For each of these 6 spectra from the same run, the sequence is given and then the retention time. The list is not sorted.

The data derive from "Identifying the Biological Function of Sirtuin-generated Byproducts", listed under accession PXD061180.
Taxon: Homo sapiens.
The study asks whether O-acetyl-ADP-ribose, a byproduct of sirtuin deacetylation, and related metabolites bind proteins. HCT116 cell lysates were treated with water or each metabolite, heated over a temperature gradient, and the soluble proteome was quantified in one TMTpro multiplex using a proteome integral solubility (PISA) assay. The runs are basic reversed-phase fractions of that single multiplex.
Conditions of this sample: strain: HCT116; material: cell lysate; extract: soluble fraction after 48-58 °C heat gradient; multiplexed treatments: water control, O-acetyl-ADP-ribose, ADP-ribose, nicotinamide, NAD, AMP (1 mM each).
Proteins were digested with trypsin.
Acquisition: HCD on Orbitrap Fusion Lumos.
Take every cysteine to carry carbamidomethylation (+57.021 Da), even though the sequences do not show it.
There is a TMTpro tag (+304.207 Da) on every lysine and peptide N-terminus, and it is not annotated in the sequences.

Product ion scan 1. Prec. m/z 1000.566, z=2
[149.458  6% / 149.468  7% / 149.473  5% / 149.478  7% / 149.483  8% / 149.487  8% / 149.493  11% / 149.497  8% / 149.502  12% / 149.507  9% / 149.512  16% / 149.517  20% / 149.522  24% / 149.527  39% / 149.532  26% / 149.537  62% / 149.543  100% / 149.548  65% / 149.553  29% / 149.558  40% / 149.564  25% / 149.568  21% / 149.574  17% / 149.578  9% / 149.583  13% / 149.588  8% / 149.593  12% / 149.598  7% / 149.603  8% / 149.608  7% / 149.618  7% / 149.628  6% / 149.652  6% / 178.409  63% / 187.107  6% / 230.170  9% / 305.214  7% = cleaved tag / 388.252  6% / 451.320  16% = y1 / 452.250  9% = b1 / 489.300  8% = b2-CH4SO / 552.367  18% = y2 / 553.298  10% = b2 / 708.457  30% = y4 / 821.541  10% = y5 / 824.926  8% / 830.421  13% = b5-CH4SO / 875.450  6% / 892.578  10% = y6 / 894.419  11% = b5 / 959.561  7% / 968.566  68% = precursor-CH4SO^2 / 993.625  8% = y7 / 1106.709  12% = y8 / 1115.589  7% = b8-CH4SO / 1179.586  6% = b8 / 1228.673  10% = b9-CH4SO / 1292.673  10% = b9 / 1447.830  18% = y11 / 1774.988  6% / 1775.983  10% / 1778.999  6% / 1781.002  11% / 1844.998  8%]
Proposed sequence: M[Oxidation]TPEDLTAIGVTK
Assignment confidence: confident, 99%
Alternatives: -
Recorded at 51.3 min

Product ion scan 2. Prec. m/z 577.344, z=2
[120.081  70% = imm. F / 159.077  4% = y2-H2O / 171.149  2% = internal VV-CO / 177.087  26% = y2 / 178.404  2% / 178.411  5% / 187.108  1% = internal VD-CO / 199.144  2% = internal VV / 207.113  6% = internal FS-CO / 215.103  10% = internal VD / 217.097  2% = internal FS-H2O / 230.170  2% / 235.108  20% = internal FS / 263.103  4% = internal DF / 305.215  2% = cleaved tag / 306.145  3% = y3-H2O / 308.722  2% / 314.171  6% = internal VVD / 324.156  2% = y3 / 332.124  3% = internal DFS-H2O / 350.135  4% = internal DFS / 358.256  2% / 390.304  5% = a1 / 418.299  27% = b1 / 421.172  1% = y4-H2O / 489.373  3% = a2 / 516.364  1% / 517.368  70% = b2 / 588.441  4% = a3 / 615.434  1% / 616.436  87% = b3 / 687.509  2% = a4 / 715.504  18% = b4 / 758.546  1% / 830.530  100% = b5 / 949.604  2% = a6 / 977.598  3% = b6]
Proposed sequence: LVVVDFSA
Assignment confidence: confident, 99%
Alternatives: -
Recorded at 84.1 min

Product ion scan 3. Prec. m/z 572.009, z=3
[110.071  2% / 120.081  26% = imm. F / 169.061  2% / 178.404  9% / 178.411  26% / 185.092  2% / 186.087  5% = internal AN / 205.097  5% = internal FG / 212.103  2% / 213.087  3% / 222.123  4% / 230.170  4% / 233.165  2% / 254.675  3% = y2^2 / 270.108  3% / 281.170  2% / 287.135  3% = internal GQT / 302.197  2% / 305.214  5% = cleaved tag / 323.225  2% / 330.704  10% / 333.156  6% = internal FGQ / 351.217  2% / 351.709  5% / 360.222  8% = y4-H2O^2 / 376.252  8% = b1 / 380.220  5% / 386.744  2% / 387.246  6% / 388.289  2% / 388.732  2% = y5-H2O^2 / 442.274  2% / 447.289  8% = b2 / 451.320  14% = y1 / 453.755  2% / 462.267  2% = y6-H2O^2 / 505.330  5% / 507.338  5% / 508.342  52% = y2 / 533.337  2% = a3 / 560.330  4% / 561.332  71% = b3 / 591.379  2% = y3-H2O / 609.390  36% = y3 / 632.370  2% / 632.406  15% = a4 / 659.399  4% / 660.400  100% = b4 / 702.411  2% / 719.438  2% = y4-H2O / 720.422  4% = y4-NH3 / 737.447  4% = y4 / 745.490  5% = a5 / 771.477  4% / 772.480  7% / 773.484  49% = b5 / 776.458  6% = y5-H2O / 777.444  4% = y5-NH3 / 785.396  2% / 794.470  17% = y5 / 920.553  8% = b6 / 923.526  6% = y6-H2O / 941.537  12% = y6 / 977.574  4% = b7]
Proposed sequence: AANVIFGQTGK
Assignment confidence: confident, 99%
Alternatives: -
Recorded at 47.0 min

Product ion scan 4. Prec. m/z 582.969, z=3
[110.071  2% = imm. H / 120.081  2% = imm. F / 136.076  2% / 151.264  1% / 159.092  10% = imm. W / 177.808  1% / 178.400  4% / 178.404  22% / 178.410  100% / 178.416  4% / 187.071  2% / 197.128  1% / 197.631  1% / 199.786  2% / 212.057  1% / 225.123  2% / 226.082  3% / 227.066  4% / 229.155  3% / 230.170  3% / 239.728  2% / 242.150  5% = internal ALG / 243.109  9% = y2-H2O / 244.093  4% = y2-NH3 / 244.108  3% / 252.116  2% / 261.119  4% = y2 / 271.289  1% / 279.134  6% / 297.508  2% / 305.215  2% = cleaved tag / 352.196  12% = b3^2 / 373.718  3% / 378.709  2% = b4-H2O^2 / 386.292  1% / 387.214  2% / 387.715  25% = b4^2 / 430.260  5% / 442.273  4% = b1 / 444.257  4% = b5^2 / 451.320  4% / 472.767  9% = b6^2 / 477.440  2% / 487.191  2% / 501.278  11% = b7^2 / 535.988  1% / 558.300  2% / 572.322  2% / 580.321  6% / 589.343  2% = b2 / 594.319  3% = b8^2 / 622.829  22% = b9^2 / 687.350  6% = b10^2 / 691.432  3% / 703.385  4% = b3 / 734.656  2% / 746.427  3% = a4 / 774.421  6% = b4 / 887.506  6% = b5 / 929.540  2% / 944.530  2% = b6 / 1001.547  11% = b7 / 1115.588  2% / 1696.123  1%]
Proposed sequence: HFNALGGWGELQN
Assignment confidence: confident, 99%
Alternatives: -
Recorded at 56.0 min

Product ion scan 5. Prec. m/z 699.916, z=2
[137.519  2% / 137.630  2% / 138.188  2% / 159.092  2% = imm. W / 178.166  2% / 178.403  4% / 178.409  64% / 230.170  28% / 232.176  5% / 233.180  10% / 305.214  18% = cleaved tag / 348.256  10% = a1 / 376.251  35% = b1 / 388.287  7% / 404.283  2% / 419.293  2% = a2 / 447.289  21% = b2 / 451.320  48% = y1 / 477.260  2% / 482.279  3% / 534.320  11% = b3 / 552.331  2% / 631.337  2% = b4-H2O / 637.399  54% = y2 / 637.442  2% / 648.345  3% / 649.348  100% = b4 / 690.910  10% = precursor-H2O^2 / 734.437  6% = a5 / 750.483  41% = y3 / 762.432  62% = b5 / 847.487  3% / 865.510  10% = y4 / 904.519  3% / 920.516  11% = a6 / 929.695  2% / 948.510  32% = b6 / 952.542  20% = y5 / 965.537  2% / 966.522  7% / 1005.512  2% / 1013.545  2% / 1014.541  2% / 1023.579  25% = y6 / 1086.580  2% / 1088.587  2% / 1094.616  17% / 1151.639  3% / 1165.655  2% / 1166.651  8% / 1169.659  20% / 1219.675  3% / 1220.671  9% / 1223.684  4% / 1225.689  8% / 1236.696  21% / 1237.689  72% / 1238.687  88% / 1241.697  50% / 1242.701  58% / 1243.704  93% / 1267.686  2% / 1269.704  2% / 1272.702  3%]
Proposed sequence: AASDIWK
Assignment confidence: confident, 99%
Alternatives: -
Recorded at 32.7 min

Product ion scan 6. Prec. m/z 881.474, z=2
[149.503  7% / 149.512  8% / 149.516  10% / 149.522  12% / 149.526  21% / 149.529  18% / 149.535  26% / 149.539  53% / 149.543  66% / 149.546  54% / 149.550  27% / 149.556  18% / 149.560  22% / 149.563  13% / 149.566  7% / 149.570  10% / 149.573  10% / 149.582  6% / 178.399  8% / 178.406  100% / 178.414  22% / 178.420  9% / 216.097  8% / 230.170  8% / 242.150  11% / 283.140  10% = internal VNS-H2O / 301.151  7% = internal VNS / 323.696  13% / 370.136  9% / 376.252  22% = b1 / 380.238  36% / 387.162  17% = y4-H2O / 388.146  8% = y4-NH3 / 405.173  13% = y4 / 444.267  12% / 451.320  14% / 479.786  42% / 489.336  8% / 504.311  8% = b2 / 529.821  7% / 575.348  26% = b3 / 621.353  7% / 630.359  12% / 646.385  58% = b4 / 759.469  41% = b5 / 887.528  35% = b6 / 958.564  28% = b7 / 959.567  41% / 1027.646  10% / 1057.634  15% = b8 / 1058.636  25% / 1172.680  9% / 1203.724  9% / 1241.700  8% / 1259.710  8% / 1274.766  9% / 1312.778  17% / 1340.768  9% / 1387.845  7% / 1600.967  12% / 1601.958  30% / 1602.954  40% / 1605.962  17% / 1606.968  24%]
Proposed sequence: AQAALQAVNSVQSGN
Assignment confidence: confident, 99%
Alternatives: -
Recorded at 37.8 min